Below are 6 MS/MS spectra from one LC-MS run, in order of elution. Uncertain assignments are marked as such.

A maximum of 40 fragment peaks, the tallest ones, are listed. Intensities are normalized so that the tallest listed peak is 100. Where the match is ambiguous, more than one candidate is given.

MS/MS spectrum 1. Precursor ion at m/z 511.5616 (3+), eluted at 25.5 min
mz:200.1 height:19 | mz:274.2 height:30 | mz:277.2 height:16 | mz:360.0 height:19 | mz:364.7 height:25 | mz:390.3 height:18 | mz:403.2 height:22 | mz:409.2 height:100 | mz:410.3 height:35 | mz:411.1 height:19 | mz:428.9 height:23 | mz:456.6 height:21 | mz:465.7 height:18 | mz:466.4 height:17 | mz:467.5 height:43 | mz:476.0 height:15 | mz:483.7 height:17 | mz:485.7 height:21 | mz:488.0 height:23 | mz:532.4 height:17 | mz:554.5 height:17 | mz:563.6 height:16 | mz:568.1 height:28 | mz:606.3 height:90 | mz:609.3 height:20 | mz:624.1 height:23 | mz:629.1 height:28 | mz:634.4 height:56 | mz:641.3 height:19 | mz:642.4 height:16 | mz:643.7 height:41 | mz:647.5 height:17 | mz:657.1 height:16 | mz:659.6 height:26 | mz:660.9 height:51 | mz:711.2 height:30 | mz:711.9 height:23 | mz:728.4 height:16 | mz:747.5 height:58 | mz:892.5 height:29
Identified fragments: none made
Peptide: no confident match

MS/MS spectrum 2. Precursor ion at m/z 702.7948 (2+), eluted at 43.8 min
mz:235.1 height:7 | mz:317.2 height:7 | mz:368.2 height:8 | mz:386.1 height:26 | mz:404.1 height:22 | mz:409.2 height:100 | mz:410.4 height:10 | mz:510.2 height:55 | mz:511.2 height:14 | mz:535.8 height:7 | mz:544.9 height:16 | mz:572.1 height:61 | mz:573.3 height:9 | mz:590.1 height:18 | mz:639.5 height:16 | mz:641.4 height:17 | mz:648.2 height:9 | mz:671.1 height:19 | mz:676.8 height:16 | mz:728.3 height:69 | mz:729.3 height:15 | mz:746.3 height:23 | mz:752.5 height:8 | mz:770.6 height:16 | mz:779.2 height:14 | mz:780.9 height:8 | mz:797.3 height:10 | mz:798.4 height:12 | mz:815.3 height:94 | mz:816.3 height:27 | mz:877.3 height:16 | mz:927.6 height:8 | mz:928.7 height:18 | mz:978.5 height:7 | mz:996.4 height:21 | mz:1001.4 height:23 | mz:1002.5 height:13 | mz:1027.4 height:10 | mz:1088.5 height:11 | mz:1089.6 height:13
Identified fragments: {"317.2": "b2", "386.1": "b3-H2O", "404.1": "b3", "409.2": "y3", "410.4": "y3 iso1", "510.2": "y4", "511.2": "y4 iso1", "535.8": "y9-H2O++", "544.9": "y9++", "572.1": "b4-H2O", "573.3": "b4-H2O iso1", "590.1": "b4", "641.4": "y5", "728.3": "y6", "729.3": "y6 iso1", "746.3": "b6-H2O", "798.4": "y7-NH3", "815.3": "y7", "816.3": "y7 iso1", "877.3": "b7-H2O", "978.5": "b8-H2O", "996.4": "b8", "1001.4": "y8", "1002.5": "y8 iso1", "1088.5": "y9"}
Peptide: [Formyl]-C[Carbamidomethyl]QSWSSMTPHR
Confidence: good, 90%

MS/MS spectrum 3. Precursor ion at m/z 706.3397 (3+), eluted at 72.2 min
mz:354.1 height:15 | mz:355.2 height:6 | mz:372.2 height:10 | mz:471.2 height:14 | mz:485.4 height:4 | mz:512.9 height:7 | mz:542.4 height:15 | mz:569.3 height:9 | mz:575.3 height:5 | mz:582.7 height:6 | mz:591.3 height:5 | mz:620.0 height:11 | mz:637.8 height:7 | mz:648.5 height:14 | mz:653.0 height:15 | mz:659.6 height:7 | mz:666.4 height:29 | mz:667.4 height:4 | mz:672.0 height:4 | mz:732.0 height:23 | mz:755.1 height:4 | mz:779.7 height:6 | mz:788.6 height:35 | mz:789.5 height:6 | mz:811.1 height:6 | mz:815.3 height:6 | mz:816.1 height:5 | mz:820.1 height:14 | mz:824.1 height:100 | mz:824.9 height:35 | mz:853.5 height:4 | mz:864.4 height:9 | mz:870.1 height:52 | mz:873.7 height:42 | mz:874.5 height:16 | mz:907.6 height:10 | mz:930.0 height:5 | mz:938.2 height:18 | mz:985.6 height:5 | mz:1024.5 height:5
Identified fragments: {"354.1": "b3-H2O", "372.2": "b3", "471.2": "b4", "512.9": "y8++", "542.4": "b5", "569.3": "y9++", "637.8": "y10++", "648.5": "b17+++", "666.4": "y11++", "732.0": "y12++", "788.6": "y13++", "824.1": "y14++", "864.4": "y15-H2O++", "873.7": "y15++", "907.6": "b16++", "938.2": "y16++", "1024.5": "y8"}
Peptide: [Formyl]-ITEVALMGHLSC[Carbamidomethyl]DTKEER
Confidence: good, 85%
Other contenders: something unlisted (speculative, 15%)

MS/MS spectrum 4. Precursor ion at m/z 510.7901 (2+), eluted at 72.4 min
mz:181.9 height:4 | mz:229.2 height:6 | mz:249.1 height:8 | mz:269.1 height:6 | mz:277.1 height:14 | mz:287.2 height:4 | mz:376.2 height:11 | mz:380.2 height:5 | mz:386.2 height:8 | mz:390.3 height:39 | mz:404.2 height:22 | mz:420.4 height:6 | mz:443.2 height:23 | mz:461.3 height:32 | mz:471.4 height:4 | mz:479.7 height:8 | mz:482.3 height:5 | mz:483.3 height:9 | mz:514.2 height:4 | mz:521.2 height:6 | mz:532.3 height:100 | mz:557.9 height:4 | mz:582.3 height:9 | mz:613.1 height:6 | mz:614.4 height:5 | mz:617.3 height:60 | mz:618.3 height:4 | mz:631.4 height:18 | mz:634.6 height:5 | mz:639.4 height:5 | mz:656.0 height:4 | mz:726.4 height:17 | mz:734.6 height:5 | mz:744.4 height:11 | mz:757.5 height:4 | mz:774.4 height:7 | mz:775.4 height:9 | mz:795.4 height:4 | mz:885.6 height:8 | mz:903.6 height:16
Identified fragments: {"229.2": "y2-NH3", "249.1": "a2", "277.1": "b2", "386.2": "y4-H2O", "390.3": "b3", "404.2": "y4", "461.3": "a4", "471.4": "b4-H2O", "514.2": "y5-H2O", "532.3": "y5", "614.4": "y6-NH3", "617.3": "b5", "618.3": "b5 iso1", "631.4": "y6", "726.4": "y7-H2O", "744.4": "y7", "757.5": "b7-H2O", "775.4": "b7", "903.6": "b8"}
Peptide: LYLVQGTQV
Confidence: firm, 99%

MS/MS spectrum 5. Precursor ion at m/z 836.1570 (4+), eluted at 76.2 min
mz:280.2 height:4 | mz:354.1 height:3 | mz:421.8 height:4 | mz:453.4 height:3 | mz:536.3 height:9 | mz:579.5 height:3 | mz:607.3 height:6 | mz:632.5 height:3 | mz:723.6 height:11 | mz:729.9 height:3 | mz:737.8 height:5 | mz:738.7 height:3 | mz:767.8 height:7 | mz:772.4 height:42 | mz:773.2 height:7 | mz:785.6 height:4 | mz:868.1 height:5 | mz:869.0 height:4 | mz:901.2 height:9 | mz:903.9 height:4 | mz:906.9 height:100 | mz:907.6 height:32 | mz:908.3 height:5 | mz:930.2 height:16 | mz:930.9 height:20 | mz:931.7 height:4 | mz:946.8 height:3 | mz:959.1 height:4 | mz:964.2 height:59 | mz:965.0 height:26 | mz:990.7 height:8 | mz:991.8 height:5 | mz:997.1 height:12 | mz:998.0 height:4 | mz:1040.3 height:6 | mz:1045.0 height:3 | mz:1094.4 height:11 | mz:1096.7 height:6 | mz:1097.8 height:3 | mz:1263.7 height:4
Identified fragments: {"354.1": "b3", "453.4": "b4", "536.3": "b5-H2O", "607.3": "b6-H2O", "737.8": "y12++", "906.9": "y24+++", "930.2": "y25+++", "964.2": "y26+++", "990.7": "y17++", "997.1": "y27+++", "1096.7": "y19++", "1263.7": "b12"}
Peptide: C[Pyro-carbamidomethyl]LPVTAPENGKIVSSAMEPDREYHFGQAVR
Confidence: speculative, 35%
Other contenders: something unlisted (fair, 65%)

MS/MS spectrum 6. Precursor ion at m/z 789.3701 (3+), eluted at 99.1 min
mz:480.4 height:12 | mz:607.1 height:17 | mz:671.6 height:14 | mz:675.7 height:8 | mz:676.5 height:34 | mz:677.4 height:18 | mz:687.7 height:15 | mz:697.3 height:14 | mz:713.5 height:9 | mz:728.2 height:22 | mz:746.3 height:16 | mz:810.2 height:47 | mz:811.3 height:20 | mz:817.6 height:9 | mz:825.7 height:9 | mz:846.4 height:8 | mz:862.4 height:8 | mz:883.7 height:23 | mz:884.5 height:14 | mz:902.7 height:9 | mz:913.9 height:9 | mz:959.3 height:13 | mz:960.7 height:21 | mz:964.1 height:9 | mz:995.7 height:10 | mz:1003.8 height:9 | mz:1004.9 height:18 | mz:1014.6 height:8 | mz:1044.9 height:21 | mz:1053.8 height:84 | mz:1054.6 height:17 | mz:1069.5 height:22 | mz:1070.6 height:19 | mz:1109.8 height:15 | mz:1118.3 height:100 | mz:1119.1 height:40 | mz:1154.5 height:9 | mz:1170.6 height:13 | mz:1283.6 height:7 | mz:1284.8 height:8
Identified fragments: {"480.4": "b8++", "607.1": "b11++", "671.6": "b12++", "676.5": "b5", "677.4": "b5 iso1", "728.2": "b13++", "862.4": "b7", "959.3": "b8", "960.7": "b16++", "1003.8": "b17++", "1053.8": "b18++", "1118.3": "b19++", "1154.5": "y9"}
Peptide: RLDYQEGPPGVEISC[Carbamidomethyl]W[Dioxidation]SVEL
Confidence: good, 85%
Other contenders: something unlisted (speculative, 15%)

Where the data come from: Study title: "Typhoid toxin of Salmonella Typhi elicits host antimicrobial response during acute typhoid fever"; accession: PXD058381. Source species: Homo sapiens. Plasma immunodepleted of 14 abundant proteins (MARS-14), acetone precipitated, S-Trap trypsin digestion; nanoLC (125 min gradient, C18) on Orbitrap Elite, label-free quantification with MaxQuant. Sample conditions: material: blood plasma, immunodepleted of 14 abundant proteins. Protease: trypsin. Instrument and fragmentation method: LTQ Orbitrap Elite, CID. Expect fragment mass errors of up to 0.5 m/z.